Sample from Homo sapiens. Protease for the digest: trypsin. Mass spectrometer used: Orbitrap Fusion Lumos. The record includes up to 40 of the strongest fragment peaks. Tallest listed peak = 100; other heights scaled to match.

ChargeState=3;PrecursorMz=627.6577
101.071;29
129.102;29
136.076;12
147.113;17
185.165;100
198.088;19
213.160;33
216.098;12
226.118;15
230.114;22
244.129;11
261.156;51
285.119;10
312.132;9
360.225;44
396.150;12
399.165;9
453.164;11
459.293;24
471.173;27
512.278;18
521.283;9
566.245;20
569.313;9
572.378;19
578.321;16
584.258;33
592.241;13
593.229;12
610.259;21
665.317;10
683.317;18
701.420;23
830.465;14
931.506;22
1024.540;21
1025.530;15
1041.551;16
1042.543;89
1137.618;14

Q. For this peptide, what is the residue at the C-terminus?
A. Lysine, i.e. K.

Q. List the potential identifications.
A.
#1 GSQSSYVLQTEELVVNK (prob. 99%)

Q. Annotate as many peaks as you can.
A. internal VL-CO = 185.165 | y9-NH3 = 1042.543 | y2 = 261.156 | y3 = 360.225 | internal VL = 213.160 | imm. Q = 101.071 | y1-H2O = 129.102 | y4 = 459.293 | y6 = 701.420 | y8 = 931.506 | internal QT = 230.114 | y5 = 572.378 | internal SQ-H2O = 198.088 | y1 = 147.113 | y10-NH3++ = 578.321 | y9-H2O = 1041.551 | y7 = 830.465 | b6-H2O = 592.241 | internal SQ = 216.098 | imm. Y = 136.076 | y2-NH3 = 244.129 | y9-H2O++ = 521.283

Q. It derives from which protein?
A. Semenogelin-2 (SEMG2, Q02383), residues 189 to 205.

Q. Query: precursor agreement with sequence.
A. Against the calculated m/z of 627.6582, the error is -0.8 ppm.

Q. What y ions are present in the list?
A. y1, y2, y3, y4, y5, y6, y7 and y8.

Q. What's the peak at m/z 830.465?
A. Peak at m/z 830.465, assigned y7: the last 7 residues (EELVVNK), charge 1+.